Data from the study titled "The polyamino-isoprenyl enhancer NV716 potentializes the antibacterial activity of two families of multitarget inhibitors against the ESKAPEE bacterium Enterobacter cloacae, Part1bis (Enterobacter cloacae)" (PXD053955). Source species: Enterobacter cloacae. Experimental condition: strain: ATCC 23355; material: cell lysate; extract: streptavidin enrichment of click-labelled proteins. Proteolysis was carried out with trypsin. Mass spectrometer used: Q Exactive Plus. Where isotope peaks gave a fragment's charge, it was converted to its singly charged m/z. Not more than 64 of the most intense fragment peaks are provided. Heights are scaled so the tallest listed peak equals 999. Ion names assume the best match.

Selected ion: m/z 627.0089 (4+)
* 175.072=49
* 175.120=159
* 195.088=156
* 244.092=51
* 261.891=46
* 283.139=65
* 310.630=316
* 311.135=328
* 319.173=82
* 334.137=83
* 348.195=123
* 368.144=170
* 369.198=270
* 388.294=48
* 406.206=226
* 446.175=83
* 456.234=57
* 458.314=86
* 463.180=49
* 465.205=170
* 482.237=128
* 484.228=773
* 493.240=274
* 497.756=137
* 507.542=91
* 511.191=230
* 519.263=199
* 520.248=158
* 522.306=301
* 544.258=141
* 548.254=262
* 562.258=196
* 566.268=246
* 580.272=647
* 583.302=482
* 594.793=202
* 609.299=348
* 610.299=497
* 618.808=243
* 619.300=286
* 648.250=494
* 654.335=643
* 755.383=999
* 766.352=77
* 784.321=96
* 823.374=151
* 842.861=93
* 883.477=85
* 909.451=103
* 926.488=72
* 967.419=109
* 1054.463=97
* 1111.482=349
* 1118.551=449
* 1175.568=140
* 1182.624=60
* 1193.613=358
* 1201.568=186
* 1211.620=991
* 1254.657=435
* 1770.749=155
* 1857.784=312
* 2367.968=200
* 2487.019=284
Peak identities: 175.12 -> y1 | 319.17 -> y3 | 406.21 -> y4 | 493.24 -> y5 | 580.27 -> y6 | 766.35 -> y7 | 823.37 -> y8 | 967.42 -> y10 | 1054.46 -> y11 | 1111.48 -> y12 | 1770.75 -> y18 | 1857.78 -> y19 | 2367.97 -> y25 | 195.09 -> b2 | 511.19 -> b6 | 648.25 -> b7 | 368.14 -> b8++ | 562.26 -> y6-H2O | 446.18 -> b10-H2O++
ID: HGS(+27.99)GSGHSSSYGQHGSGSGWSSSSGR
Match confidence: 30%
Could also be: HGSGS(+27.99)GHSSSYGQHGSGSGWSSSSGR, probability 30%; (+27.99)-HGSGSGHSSSYGQHGSGSGWSSSSGR, probability 25%
The site of the modification is ambiguous.
Protein match: Hornerin (HRNR, Q86YZ3)
Measured neutral mass: 2504.006 Da